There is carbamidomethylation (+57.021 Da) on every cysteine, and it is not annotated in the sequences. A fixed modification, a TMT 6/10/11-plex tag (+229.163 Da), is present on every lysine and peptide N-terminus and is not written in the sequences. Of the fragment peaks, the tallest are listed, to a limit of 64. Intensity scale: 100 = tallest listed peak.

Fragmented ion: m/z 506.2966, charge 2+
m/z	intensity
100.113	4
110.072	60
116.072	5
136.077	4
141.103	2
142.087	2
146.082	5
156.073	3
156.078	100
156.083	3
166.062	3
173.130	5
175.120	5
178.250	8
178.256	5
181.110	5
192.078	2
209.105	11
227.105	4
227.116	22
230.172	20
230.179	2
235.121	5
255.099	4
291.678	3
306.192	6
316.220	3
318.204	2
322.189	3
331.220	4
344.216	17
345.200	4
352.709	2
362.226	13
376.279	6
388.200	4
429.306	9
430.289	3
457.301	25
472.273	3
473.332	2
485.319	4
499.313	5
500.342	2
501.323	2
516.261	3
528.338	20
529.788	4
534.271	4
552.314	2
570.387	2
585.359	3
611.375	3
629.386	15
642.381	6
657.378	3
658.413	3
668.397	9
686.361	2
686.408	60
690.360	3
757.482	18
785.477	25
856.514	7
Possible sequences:
1) NIATGVAH - secure, 99%
Mods: only the fixed ones
Molecular formula: C41[13C]4H75N12[15N]O13
Monoisotopic mass: 1010.5712 Da
Error: +7.4 ppm
Cleavages seen: 7 of 7
Explained peaks: 110.07 imm H, 156.08 y1, 209.11 y2-H2O, 227.12 y2, 230.17 intact tag, 316.22 a1, 344.22 b1, 429.31 a2, 457.30 b2, 500.34 a3, 528.34 b3, 611.38 b4-H2O, 629.39 b4, 658.41 a5, 668.40 b5-H2O, 686.41 b5, 757.48 a6, 785.48 b6, 856.51 b7

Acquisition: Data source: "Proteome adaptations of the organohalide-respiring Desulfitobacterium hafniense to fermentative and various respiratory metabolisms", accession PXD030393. The sample was sourced from Desulfitobacterium hafniense DCB-2. The protein sample was treated with trypsin for digestion. How were the spectra acquired? On Orbitrap Fusion Lumos, using HCD.